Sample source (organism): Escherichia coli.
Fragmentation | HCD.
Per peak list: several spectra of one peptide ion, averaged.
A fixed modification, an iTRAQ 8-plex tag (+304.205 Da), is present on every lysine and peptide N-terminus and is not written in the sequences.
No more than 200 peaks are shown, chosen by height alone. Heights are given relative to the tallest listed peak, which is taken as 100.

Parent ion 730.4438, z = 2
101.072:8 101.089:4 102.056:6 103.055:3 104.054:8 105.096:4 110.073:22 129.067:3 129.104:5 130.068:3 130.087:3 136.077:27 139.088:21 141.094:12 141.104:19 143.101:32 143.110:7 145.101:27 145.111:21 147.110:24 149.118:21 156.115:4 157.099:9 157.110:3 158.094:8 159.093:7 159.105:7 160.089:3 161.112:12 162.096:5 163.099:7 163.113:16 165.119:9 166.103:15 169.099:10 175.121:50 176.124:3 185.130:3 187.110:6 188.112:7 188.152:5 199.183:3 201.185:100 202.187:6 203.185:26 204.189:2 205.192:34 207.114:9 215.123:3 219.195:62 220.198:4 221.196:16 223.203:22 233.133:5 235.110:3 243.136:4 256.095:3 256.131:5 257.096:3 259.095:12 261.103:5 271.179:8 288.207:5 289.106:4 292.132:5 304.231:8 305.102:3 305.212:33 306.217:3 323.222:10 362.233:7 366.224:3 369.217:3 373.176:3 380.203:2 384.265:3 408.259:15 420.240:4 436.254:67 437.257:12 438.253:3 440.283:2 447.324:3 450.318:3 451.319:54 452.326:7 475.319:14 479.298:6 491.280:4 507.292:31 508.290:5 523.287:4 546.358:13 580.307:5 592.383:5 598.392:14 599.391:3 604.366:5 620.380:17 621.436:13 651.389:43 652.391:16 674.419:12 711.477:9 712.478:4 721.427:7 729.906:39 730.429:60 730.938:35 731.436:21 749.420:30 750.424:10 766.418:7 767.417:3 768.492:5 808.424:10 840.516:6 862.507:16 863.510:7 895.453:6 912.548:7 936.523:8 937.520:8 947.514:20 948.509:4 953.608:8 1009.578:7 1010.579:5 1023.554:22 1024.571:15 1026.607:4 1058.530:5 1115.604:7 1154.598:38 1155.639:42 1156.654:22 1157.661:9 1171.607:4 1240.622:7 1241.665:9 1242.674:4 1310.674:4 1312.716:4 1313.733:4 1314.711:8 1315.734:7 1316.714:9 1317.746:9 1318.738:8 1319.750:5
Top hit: MALELFK (99%)
Mods: only the fixed ones
Formula: C54[13C]14H114N14[15N]2O16S
Share of listed intensity explained: 21%
Cleavages seen: 6 of 6
Source protein: DNA-directed RNA polymerase subunit beta' (rpoC, P0A8T7)
Residues: 372-378
Taxon: Escherichia coli
Residues the ladder does not order: none
Peak assignments:
b1 436.254
y1 451.319
intact tag 305.212
b2 507.292
b4 749.420
b3 620.380
b5 862.507
a1 408.259
y2 598.392
b1 isotope 437.257
b4 isotope 750.424
y3 711.477
Imm-M 104.054
y5 953.608
b5 isotope 863.510
y1 isotope 452.326
b6 1009.578
a4 721.427
Imm-E 102.056
y4 840.516
a2 479.298
b2 isotope 508.290
a3 592.383
b6 isotope 1010.579
y3 isotope 712.478
y2 isotope 599.391
b1 2nd isotope 438.253
intact tag isotope 306.217